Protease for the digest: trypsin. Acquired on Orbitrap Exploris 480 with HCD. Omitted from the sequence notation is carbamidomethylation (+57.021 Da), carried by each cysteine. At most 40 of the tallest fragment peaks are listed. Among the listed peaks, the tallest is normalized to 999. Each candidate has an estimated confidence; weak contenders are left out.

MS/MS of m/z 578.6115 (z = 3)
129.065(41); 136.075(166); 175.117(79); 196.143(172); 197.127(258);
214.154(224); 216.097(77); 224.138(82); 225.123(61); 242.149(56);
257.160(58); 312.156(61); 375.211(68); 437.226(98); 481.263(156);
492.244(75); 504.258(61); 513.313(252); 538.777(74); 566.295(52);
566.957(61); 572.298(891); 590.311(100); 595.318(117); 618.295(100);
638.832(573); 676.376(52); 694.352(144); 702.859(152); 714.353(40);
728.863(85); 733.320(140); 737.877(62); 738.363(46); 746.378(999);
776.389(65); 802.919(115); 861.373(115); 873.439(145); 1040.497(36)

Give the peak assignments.
y5-H2O at 572.298, y7 at 873.439, b6 at 733.320, b7 at 861.373, b5 at 618.295, y5 at 590.311, y7^2 at 437.226, y8-H2O^2 at 492.244, b3 at 375.211, y6 at 776.389, b4 at 504.258

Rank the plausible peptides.
RFAENDQPWSENIK (prob. 99%)

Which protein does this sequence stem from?
Vitellogenin-6 (vit-6, P18948), residues 136 to 149.

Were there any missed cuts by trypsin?
Uncut after R1; total 1.